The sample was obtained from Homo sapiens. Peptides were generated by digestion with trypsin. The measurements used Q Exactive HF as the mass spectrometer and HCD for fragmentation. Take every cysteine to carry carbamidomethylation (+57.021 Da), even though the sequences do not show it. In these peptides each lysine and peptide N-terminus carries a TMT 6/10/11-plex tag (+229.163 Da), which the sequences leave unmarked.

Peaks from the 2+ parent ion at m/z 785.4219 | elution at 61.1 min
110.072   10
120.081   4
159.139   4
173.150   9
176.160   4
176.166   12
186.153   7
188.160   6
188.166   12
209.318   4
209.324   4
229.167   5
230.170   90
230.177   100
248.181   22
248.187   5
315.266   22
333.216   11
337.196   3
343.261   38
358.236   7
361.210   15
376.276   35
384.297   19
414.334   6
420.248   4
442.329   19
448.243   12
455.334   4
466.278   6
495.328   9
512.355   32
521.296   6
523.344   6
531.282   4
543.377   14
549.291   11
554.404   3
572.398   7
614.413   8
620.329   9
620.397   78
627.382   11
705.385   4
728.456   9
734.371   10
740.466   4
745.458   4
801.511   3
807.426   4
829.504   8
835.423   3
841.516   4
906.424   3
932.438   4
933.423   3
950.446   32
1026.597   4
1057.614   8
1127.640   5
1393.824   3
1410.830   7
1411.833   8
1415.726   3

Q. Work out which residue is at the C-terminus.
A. It is lysine (K).

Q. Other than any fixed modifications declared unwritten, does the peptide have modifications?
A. Modifications to report: none.

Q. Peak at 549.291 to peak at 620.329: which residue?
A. Here the gap is 71.038, a match for alanine (A) with its residue mass of 71.037.

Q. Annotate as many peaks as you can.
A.
120.081,imm F
230.170,whole tag
333.216,a1
361.210,b1
376.276,y1
420.248,a2
448.243,b2
521.296,a3
523.344,y2
531.282,b3-H2O
549.291,b3
620.329,b4
620.397,y3
734.371,b5
807.426,a6
835.423,b6
932.438,b7-H2O
933.423,b7-NH3
950.446,b7

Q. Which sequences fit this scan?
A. MSTANTDPFK
Estimated probability: 99%

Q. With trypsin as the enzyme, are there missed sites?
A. No missed sites.

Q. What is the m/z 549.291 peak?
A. For m/z 549.291, the assignment is b3: the first 3 residues (MST), charge 1+.

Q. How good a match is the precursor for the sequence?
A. That is an error of +1.2 ppm, since the calculated m/z is 785.4210.